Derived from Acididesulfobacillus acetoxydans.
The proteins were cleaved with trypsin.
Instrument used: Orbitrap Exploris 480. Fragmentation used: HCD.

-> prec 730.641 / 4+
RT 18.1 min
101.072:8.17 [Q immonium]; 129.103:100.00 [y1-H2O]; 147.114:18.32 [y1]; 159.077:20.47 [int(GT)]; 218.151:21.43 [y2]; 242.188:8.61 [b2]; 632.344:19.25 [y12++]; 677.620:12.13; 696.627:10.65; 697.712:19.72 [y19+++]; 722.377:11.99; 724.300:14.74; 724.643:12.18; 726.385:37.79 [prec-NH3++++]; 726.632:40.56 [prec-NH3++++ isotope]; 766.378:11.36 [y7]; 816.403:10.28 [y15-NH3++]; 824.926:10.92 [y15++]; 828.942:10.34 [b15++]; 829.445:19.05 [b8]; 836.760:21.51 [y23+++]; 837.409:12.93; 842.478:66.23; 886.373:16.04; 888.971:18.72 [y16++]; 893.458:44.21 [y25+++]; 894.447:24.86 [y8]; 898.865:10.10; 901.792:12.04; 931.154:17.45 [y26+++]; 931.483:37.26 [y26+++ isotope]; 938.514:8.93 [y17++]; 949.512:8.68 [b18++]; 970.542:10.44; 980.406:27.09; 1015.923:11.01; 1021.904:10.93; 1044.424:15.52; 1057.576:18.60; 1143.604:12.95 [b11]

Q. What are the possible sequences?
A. KLGLSTNDSQVKQQEAGLKQNFGTEAK
Match probability: 99%

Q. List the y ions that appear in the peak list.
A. y1, y2, y7, y8, y12, y15, y16, y17, y19, y23, y25 and y26.